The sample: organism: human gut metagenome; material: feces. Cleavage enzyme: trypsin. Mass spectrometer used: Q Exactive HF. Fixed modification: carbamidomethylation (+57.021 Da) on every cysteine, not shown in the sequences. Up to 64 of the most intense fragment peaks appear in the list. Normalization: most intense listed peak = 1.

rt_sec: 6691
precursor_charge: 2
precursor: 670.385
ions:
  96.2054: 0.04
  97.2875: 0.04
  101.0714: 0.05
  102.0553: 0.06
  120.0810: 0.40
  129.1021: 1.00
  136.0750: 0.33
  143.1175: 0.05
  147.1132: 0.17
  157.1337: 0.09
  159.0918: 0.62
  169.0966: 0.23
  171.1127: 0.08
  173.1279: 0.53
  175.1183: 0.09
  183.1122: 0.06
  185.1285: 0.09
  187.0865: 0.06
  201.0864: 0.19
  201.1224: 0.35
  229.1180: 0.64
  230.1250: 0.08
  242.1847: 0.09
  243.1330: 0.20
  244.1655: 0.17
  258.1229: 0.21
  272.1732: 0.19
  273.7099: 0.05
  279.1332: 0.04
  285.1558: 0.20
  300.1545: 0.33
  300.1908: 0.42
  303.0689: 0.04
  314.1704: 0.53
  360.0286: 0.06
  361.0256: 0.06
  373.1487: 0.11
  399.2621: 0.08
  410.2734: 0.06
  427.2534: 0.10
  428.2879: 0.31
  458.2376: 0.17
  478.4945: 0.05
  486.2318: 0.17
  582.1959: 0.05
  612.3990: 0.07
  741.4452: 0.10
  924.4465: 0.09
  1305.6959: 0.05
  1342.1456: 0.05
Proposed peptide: IDAWIEAIKPAL
Probability: 50%
Other candidates: IDAWLEAIKPAL (50%)
Assigned peaks (top candidate): 300.19 (y(3)); 428.29 (y(4)); 612.40 (y(6)); 741.45 (y(7)); 229.12 (b(2)); 300.15 (b(3)); 486.23 (b(4)); 185.13 (y(2)-H2O); 410.27 (y(4)-H2O); 201.12 (a(2)); 458.24 (a(4)); 314.17 (internal IEA); 373.15 (internal DAW); 427.25 (internal IEAI); 102.06 (Imm-E); 159.09 (Imm-W); 230.13 (b(2) isotope)